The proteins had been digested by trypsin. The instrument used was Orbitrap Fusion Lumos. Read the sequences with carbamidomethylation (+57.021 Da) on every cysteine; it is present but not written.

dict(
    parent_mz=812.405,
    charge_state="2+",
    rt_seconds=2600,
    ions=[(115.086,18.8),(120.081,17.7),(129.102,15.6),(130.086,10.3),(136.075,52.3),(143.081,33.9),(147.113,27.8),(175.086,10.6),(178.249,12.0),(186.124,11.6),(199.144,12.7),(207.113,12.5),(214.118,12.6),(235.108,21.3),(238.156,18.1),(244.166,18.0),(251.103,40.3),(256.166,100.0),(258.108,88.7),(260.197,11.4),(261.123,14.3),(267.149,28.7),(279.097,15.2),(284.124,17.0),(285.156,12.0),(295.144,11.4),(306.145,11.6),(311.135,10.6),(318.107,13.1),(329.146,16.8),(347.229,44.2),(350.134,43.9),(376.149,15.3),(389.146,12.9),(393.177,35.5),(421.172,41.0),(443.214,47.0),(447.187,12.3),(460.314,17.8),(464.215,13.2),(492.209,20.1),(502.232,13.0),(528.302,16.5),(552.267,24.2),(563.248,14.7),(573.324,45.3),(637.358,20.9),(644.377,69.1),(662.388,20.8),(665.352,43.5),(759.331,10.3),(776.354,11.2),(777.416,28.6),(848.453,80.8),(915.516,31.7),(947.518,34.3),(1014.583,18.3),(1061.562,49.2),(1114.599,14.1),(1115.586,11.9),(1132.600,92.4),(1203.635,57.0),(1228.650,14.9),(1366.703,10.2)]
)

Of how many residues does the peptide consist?
Length: 15 residues.

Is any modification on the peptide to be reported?
Yes (oxidation on W11).

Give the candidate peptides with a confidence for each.
#1 AADYAANVADW(ox)ISLK | 0.90

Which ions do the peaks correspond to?
115.09 a2, 129.10 y1-H2O, 130.09 y1-NH3, 136.08 imm(Y), 143.08 b2, 147.11 y1, 186.12 internal-NV-CO, 207.11 internal-YA-CO, 214.12 internal-NV, 235.11 internal-YA, 251.10 internal-DY-CO, 258.11 b3, 260.20 y2, 279.10 internal-DY, 285.16 internal-ANV, 306.15 internal-YAA, 318.11 internal-DW(ox), 347.23 y3, 350.13 internal-ADY, 389.15 internal-ADW(ox), 393.18 a4, 421.17 b4, 460.31 y4, 464.22 a5, 492.21 b5, 502.23 internal-ADW(ox)I, 563.25 b6, 644.38 y5-H2O, 662.39 y5, 759.33 b8-NH3, 776.35 b8, 777.42 y6, 848.45 y7, 947.52 y8, 1061.56 y9, 1114.60 y10-H2O, 1132.60 y10, 1203.64 y11, 1366.70 y12

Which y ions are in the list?
y1, y2, y3, y4, y5, y6, y7, y8, y9, y10, y11 and y12.

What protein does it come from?
Uncharacterized protein (PIOMA14_II_0622, A0A0S3UNT0), residues 280 to 294 (other genes whose proteins hold it: 6).

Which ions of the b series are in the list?
b2, b3, b4, b5, b6 and b8.

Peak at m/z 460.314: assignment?
m/z 460.314 is labelled y4, which refers to the last 4 residues (ISLK), charge 1+.